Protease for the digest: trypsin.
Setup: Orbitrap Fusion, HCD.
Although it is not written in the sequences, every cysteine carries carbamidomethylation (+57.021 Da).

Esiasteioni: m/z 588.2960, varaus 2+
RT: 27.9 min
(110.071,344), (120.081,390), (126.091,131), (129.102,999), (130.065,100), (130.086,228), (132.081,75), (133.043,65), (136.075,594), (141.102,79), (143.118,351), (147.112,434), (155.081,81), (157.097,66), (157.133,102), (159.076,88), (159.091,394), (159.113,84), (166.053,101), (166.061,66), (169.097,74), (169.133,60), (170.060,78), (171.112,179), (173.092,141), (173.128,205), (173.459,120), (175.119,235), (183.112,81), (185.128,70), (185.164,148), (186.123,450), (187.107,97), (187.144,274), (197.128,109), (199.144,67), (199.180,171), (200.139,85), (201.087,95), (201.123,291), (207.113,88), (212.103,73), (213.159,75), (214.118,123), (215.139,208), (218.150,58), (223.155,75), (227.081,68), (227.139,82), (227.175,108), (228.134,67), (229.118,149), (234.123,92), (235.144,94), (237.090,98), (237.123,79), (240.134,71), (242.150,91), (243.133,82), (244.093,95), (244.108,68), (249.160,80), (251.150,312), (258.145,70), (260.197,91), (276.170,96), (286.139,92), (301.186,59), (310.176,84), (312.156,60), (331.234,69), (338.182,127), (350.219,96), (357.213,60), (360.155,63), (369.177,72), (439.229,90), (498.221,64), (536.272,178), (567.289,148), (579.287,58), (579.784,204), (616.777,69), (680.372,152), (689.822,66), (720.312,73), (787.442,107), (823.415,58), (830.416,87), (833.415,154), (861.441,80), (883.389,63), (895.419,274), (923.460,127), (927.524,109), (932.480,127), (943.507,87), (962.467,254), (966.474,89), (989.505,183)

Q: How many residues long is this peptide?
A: Peptide length = 10 residues.

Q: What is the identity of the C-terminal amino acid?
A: That is lysine (K).

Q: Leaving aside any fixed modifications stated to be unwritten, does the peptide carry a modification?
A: No reportable modification.

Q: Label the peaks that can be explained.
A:
  129.10 y1-H2O+
  147.11 y1+
  159.09 imm. W
  120.08 imm. F
  110.07 imm. H
  130.09 y1-NH3+
  579.78 prec-NH3++
  989.51 y9+
  932.48 y8+
  260.20 y2+
  331.23 y3+
  244.11 b2+
  579.29 prec-H2O++

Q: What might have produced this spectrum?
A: WGSETFHALK, firm, 99%